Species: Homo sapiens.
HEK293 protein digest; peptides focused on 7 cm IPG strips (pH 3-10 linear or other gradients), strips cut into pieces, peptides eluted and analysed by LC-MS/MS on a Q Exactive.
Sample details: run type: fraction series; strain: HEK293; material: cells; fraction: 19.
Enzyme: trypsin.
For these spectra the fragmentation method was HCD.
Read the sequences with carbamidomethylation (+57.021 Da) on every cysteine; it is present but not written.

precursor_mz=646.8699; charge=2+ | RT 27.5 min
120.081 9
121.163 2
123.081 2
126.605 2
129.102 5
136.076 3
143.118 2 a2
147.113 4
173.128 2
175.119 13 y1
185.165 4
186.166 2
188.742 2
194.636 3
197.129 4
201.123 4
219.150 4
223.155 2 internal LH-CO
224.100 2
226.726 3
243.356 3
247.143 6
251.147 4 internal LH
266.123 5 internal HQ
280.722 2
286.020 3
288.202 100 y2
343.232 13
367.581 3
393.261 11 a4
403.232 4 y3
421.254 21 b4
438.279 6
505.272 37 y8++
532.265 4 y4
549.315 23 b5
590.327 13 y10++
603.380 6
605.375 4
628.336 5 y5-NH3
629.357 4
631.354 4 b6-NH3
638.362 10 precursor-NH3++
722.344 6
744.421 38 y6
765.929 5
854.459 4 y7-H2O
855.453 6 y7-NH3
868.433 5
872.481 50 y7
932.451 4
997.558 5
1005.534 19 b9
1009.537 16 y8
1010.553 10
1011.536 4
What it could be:
1. LGLHQVLQ[Deamidated]DLR (confidence 99%)
Modifications: deamidation on Q8 | Molecular formula: C57H97N17O17 | Calculated monoisotopic mass: 1291.7248 Da | Precursor error: +0.3 ppm | Source protein: Protein diaphanous homolog 1 (DIAPH1, O60610) | Observed mass: 1291.725 Da